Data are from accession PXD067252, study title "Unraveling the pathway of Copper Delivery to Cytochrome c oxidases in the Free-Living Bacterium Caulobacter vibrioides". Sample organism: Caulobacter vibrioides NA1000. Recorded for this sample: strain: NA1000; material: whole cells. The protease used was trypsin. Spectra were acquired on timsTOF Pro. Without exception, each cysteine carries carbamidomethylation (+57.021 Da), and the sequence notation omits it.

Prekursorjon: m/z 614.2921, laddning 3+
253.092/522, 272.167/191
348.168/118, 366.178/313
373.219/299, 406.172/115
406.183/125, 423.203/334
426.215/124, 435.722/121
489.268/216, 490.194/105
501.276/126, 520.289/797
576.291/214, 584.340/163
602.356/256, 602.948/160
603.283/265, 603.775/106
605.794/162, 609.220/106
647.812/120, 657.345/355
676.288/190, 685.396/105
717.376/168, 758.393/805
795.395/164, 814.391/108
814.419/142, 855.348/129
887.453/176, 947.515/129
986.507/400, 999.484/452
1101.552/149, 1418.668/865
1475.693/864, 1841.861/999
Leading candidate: DHLGPGYDVETHFTPR, 99%
Mods: none
Calculated monoisotopic mass: 1839.8540 Da
Mass error: +0.2 ppm
Bonds covered: 9 of 15
Taxon: Caulobacter vibrioides
Ion assignments:
  253.09 b2
  272.17 y2
  348.17 b3-H2O
  366.18 b3
  373.22 y3
  423.20 b4
  520.29 y4
  657.35 y5
  758.39 y6
  986.51 y8
  1418.67 y12
  1475.69 y13